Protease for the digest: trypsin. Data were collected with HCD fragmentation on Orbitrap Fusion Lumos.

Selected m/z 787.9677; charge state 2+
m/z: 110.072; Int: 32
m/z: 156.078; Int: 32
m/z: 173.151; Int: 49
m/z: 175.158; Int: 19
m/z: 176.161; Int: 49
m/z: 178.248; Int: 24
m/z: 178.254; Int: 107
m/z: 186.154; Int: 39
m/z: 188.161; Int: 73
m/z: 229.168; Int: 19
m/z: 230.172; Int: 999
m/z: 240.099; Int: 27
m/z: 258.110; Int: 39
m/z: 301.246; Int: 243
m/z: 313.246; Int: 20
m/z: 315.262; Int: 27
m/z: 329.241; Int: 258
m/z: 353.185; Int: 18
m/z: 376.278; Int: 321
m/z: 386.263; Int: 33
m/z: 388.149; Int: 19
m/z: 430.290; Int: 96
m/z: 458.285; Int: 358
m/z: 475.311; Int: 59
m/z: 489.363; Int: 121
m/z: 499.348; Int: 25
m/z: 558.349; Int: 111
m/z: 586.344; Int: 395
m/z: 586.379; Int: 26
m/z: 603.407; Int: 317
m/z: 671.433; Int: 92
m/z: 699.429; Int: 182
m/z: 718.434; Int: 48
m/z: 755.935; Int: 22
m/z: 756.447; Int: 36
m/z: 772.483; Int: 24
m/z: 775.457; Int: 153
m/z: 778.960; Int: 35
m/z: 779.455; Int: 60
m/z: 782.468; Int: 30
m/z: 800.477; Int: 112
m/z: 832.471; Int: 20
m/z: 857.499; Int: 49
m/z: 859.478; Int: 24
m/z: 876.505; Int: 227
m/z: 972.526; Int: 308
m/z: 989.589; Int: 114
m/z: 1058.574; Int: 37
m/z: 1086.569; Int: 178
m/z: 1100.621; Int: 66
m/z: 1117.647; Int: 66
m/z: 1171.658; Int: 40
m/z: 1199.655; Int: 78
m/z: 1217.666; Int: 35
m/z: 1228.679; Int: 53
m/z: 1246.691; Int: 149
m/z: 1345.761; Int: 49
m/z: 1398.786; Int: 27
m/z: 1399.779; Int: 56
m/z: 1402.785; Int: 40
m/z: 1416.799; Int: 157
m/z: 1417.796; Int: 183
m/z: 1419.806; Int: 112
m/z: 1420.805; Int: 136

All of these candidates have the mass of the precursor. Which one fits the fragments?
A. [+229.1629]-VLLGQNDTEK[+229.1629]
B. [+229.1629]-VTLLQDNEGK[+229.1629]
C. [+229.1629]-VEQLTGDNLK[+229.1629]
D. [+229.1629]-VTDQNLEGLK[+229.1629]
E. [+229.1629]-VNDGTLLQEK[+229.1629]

Pick C, [+229.1629]-VEQLTGDNLK[+229.1629]. The matched b and y ions number 4 for A, 5 for B, 18 for C, 7 for D and 4 for E.

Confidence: 99%
Fragment annotation: {"230.172": "tag ion", "586.344": "b3", "458.285": "b2", "376.278": "y1", "603.407": "y3", "972.526": "b7", "329.241": "b1", "301.246": "a1", "876.505": "y6", "699.429": "b4", "1086.569": "b8", "775.457": "y5", "1246.691": "y9", "489.363": "y2", "989.589": "y7", "800.477": "b5", "558.349": "a3", "430.290": "a2", "671.433": "a4", "1199.655": "b9", "1117.647": "y8", "1100.621": "y8-NH3", "779.455": "parent-NH3++", "1228.679": "y9-H2O", "857.499": "b6", "718.434": "y4", "1171.658": "a9", "258.110": "int(EQ)", "1058.574": "a8", "778.960": "parent-H2O++", "782.468": "b5-H2O", "240.099": "int(EQ-H2O)", "586.379": "y3-NH3", "859.478": "y6-NH3", "772.483": "a5", "388.149": "int(TGDN)"}